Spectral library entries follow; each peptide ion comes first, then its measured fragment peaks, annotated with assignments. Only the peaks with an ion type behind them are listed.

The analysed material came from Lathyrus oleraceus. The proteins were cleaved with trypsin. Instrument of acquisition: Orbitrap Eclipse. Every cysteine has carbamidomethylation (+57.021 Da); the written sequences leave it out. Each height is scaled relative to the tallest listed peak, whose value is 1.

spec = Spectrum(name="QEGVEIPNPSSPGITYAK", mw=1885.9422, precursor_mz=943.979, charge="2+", mz_values=np.array([129.101, 212.102, 258.107, 286.138, 315.129, 369.176, 396.186, 397.171, 414.198, 415.184, 482.259, 525.229, 526.217, 543.240, 628.329, 638.312, 656.324, 749.419, 836.449, 1020.535, 1021.538, 1231.633]), intensity_values=np.array([0.11, 0.09, 0.15, 0.14, 0.17, 0.38, 0.10, 0.39, 0.11, 0.08, 0.15, 0.20, 0.26, 0.26, 0.09, 0.13, 0.15, 0.45, 0.11, 0.45, 0.52, 1.00]), annotation=["y1-H2O+", "internal PN", "b2+", "internal EGV", "b3+", "internal PSSP", "b4-H2O+", "b4-NH3+", "b4+", "internal EGVE", "y4+", "b5-H2O+", "b5-NH3+", "b5+", "a6+", "b6-H2O+", "b6+", "y7+", "y8+", "y10+", "y10+ iso1", "y12+"])
ID confidence: 99%

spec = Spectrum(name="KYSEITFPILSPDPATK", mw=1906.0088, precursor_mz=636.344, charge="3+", mz_values=np.array([120.080, 129.102, 183.149, 211.144, 213.086, 248.160, 314.669, 358.184, 398.240, 416.251, 426.219, 483.750, 519.796, 531.278, 593.329, 621.324, 628.331, 704.363, 715.363, 722.372, 810.436, 828.447, 841.446, 851.430, 869.441, 941.532, 1038.584, 1079.578]), intensity_values=np.array([0.32, 0.07, 0.18, 0.09, 0.05, 0.06, 0.12, 0.04, 0.05, 0.72, 0.08, 0.06, 0.08, 0.05, 0.05, 0.08, 0.50, 0.24, 0.59, 0.21, 0.07, 0.68, 0.09, 0.17, 1.00, 0.15, 0.18, 0.37]), annotation=["imm. F", "y1-H2O+", "internal PI-CO", "internal PI", "internal PD", "y2+", "y6++", "y7++", "y4-H2O+", "y4+", "b7-H2O++", "b8++", "y10++", "y5+", "y11++", "b5+", "y6+", "b6-H2O+", "y7+", "b6+", "y8-H2O+", "y8+", "a7+", "b7-H2O+", "b7+", "y9+", "y10+", "b9+"])
ID confidence: 99%

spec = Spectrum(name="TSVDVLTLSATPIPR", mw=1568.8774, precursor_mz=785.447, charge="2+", mz_values=np.array([161.091, 187.107, 189.086, 215.102, 255.145, 270.144, 272.171, 302.134, 314.171, 385.172, 403.182, 429.234, 474.256, 482.308, 484.241, 502.251, 583.356, 597.325, 615.338, 654.394, 698.372, 741.426, 811.455, 854.509, 937.546, 955.557, 1050.632, 1068.641, 1167.708, 1282.736]), intensity_values=np.array([0.05, 0.05, 0.10, 0.05, 0.06, 0.11, 0.15, 0.07, 0.04, 0.09, 0.29, 0.04, 0.08, 0.26, 0.13, 0.12, 0.25, 0.08, 0.05, 0.29, 0.08, 0.83, 0.04, 0.50, 0.07, 1.00, 0.08, 0.90, 0.16, 0.23]), annotation=["a2+", "internal SV", "b2+", "internal VD", "y2-NH3+", "b3-H2O+", "y2+", "internal SVD", "internal VDV", "b4-H2O+", "b4+", "internal DVLT", "a5+", "y4+", "b5-H2O+", "b5+", "y5+", "b6-H2O+", "b6+", "y6+", "b7-H2O+", "y7+", "b8-H2O+", "y8+", "y9-H2O+", "y9+", "y10-H2O+", "y10+", "y11+", "y12+"])
ID confidence: 99%